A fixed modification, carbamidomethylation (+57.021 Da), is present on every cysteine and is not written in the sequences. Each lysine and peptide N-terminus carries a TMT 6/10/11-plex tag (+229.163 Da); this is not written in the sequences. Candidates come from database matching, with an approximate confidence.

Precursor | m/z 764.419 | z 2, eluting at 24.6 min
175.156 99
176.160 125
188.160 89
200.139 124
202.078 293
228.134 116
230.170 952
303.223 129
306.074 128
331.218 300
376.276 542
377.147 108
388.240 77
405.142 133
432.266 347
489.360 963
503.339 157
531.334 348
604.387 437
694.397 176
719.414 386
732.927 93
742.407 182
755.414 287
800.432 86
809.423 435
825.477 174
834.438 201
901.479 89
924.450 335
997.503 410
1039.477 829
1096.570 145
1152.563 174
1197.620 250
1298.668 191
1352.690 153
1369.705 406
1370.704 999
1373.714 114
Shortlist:
#1 TTVYDDDIK	0.99
PTMs: only the fixed ones | Chemical formula: C62[13C]8H112N12[15N]2O23 | Observed mass: 1526.823 Da | Residues whose order the peaks leave open: none
Labelled peaks:
230.170  whole tag
303.223  a1
331.218  b1
376.276  y1
432.266  b2
489.360  y2
503.339  a3
531.334  b3
604.387  y3
694.397  b4
719.414  y4
755.414  prec-H2O^2
809.423  b5
834.438  y5
924.450  b6
997.503  y6
1039.477  b7
1096.570  y7
1152.563  b8
1197.620  y8

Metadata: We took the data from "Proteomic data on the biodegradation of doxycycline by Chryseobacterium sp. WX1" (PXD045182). Source organism: Chryseobacterium sp. P567. Sample details: strain: WX1; material: cells; time: 24 h; medium: doxycycline degradation medium. Enzymatic digestion was performed using trypsin. Instrument and fragmentation method: Orbitrap Exploris 480, HCD.